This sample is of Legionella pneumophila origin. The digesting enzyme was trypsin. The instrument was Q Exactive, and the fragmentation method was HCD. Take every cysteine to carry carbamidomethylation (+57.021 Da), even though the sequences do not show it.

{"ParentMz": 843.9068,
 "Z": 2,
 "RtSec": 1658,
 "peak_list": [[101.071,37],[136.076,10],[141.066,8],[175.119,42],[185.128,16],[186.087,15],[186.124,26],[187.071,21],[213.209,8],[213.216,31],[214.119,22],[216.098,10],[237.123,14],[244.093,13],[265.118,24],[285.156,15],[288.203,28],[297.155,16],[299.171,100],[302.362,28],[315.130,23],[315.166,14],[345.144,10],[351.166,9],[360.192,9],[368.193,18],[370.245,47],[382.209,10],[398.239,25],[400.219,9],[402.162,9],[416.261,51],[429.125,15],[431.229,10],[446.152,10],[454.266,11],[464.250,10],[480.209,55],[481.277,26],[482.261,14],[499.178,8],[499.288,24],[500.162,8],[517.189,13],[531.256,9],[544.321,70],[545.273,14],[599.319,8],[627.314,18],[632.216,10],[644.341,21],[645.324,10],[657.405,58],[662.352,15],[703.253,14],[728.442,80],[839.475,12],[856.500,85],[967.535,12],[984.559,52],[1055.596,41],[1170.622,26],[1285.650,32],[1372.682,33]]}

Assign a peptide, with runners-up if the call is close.
#1 ADQSDDAQQALQQLR [almost certain]

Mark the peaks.
101.071 -> imm(Q); 175.119 -> y1+; 185.128 -> internal-AL; 187.071 -> b2+; 216.098 -> internal-QS; 244.093 -> internal-DQ; 288.203 -> y2+; 315.130 -> b3+; 402.162 -> b4+; 416.261 -> y3+; 446.152 -> internal-DQSD; 499.178 -> b5-H2O+; 500.162 -> b5-NH3+; 517.189 -> b5+; 544.321 -> y4+; 632.216 -> b6+; 657.405 -> y5+; 703.253 -> b7+; 728.442 -> y6+; 839.475 -> y7-NH3+; 856.500 -> y7+; 967.535 -> y8-NH3+; 984.559 -> y8+; 1055.596 -> y9+; 1170.622 -> y10+; 1285.650 -> y11+; 1372.682 -> y12+

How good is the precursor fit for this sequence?
Since the calculated m/z is 843.9057, the error works out to +1.3 ppm.